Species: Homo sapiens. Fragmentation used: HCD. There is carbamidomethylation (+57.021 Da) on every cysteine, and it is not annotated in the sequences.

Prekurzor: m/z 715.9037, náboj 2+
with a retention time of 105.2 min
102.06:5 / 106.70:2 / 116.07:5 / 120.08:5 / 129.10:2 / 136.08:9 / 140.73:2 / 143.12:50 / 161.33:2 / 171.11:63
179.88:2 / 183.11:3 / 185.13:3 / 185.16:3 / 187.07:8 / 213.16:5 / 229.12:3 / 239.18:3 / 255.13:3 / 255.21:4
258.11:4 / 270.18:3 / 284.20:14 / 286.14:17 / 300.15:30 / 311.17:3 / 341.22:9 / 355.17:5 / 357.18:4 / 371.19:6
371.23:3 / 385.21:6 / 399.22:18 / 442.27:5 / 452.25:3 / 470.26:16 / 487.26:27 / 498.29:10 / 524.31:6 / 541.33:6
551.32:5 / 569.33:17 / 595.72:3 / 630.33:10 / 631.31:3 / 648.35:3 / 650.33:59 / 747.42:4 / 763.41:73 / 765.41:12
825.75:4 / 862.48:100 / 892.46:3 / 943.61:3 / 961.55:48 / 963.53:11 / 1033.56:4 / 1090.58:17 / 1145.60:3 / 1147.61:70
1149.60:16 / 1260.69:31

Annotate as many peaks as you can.
* 862.48 = y8
* 763.41 = y7
* 1147.61 = y11
* 171.11 = b2
* 650.33 = y6
* 143.12 = a2
* 961.55 = y9
* 1260.69 = y12
* 300.15 = internal LGE
* 487.26 = y5
* 399.22 = internal VLGE
* 286.14 = internal GEV
* 1090.58 = y10
* 569.33 = b6
* 470.26 = b5
* 284.20 = b3
* 341.22 = b4
* 136.08 = immonium Y
* 187.07 = internal GE
* 541.33 = a6
* 385.21 = internal GEVV
* 442.27 = a5
* 102.06 = immonium E
* 116.07 = y1
* 551.32 = b6-H2O
* 213.16 = internal VL
* 452.25 = b5-H2O
* 229.12 = internal EV
* 270.18 = internal VLG
* 185.16 = internal VL-CO

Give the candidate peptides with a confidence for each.
AVLGEVVLYSGARP
Estimated probability: 99%
Not ruled out: -

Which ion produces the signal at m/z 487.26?
It is y5 at m/z 487.26: the last 5 residues (SGARP), charge 1+.

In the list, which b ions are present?
b2, b3, b4, b5 and b6.